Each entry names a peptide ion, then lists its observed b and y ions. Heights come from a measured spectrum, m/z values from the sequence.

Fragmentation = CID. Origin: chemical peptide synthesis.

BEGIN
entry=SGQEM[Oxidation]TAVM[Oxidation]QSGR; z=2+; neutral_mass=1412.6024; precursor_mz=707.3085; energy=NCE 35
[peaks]
232.140: 79 = y2, 273.119: 42 = b3,
319.172: 164 = y3, 347.171: 2 = y6(2+),
382.690: 2 = y7(2+), 402.162: 80 = b4,
433.213: 2 = y8(2+), 447.231: 308 = y4,
506.731: 14 = y9(2+), 549.197: 127 = b5,
571.252: 52 = y10(2+), 594.266: 1000 = y5,
635.282: 142 = y11(2+), 650.245: 103 = b6,
663.792: 50 = y12(2+), 693.335: 560 = y6,
721.282: 101 = b7, 764.372: 410 = y7,
820.351: 342 = b8, 865.420: 484 = y8,
967.386: 181 = b9, 1012.455: 272 = y9,
1095.445: 128 = b10, 1141.498: 173 = y10,
1182.477: 109 = b11, 1239.498: 30 = b12,
1269.556: 1 = y11
END

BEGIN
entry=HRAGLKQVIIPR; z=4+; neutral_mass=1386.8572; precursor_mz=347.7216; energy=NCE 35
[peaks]
136.589: 29 = y2(2+), 147.587: 14 = b2(2+),
175.119: 211 = y1, 179.108: 4 = b5(3+),
183.106: 28 = b3(2+), 193.132: 12 = y3(2+),
221.806: 14 = b6(3+), 249.674: 76 = y4(2+),
264.493: 67 = b7(3+), 268.159: 59 = b5(2+),
272.172: 1000 = y2, 285.192: 18 = y7(3+),
294.167: 49 = b2, 297.515: 330 = b8(3+),
322.887: 56 = y8(3+), 332.206: 388 = b6(2+),
335.210: 560 = b9(3+), 341.894: 85 = y9(3+),
363.237: 24 = y6(2+), 365.204: 35 = b3,
372.905: 93 = b10(3+), 385.256: 863 = y3,
396.235: 200 = b7(2+), 405.256: 37 = b11(3+),
417.607: 44 = y11(3+), 422.226: 36 = b4,
427.285: 13 = y7(2+), 445.770: 333 = b8(2+),
483.827: 18 = y8(2+), 498.340: 453 = y4,
502.312: 498 = b9(2+), 512.337: 14 = y9(2+),
535.310: 57 = b5, 547.856: 15 = y10(2+),
558.854: 16 = b10(2+), 597.408: 97 = y5,
607.380: 1 = b11(2+), 625.906: 2 = y11(2+),
663.405: 19 = b6, 725.467: 3 = y6,
791.464: 1 = b7
END

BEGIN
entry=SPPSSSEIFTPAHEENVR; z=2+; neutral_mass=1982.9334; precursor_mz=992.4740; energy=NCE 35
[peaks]
282.145: 10 = b3, 369.177: 34 = b4,
388.230: 42 = y3, 456.209: 20 = b5,
517.273: 64 = y4, 526.760: 18 = y9(2+),
543.241: 17 = b6, 600.294: 39 = y10(2+),
646.315: 86 = y5, 656.836: 9 = y11(2+),
672.284: 47 = b7, 721.357: 12 = y12(2+),
734.341: 44 = b14(2+), 764.873: 31 = y13(2+),
783.374: 114 = y6, 785.368: 158 = b8,
808.389: 30 = y14(2+), 851.905: 22 = y15(2+),
854.411: 56 = y7, 855.884: 24 = b16(2+),
900.432: 368 = y16(2+), 932.436: 140 = b9,
948.958: 205 = y17(2+), 951.464: 1000 = y8,
1033.484: 111 = b10, 1052.512: 448 = y9,
1130.536: 6 = b11, 1199.580: 515 = y10,
1201.573: 39 = b12, 1312.664: 197 = y11,
1338.632: 54 = b13, 1441.707: 82 = y12,
1467.675: 59 = b14, 1528.739: 46 = y13,
1596.718: 22 = b15, 1615.771: 42 = y14,
1702.803: 69 = y15, 1799.856: 88 = y16,
1809.829: 37 = b17
END

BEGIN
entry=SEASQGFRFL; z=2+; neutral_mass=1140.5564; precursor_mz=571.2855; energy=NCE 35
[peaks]
217.082: 345 = b2, 279.170: 348 = y2,
288.119: 234 = b3, 320.184: 1 = y5(2+),
375.151: 148 = b4, 384.214: 45 = y6(2+),
427.730: 26 = y7(2+), 432.204: 145 = b8(2+),
435.271: 659 = y3, 463.248: 369 = y8(2+),
503.210: 265 = b5, 505.738: 672 = b9(2+),
527.769: 28 = y9(2+), 560.231: 85 = b6,
582.340: 216 = y4, 639.361: 1000 = y5,
707.299: 215 = b7, 767.420: 340 = y6,
854.452: 377 = y7, 863.401: 670 = b8,
925.489: 585 = y8, 1010.469: 101 = b9,
1054.532: 1 = y9
END